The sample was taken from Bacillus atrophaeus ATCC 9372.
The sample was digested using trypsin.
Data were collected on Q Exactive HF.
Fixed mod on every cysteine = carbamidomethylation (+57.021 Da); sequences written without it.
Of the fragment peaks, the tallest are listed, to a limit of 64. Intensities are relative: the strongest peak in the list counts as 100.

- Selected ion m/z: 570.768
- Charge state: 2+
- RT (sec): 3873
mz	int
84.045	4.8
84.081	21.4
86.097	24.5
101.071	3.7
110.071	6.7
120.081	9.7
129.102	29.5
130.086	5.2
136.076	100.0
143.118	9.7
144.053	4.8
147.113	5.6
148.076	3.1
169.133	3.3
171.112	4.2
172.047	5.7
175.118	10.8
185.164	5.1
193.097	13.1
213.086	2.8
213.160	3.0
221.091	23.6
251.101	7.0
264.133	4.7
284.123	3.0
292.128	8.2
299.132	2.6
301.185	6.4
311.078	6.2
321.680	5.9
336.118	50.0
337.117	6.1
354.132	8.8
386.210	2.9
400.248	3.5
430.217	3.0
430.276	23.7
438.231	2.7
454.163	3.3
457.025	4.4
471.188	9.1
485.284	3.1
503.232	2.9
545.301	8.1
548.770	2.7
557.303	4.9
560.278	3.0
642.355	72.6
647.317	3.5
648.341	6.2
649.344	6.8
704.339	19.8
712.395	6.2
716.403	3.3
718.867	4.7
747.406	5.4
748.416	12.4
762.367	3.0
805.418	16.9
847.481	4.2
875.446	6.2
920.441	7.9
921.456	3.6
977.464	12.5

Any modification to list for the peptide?
No, none to report.

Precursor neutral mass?
The calculation (m/z − 1.00728) × 2 returns 1139.521 Da.

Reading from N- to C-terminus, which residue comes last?
Arginine, written R.

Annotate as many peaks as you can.
175.118	y1
430.276	y4
545.301	y5
642.355	y6
321.680	y6 2+
805.418	y7
920.441	y8
977.464	y9
221.091	b2
336.118	b3
193.097	a2
213.086	internal PD
284.123	internal PDA
86.097	L/I immonium
136.076	Y immonium

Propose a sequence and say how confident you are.
YGDYPDALAR (99%)
Apparently also in the isolation window: GYAVVYVNPR/2 at m/z 569.31, with b3 292.128, y3 386.210, y4 485.284, y5 648.341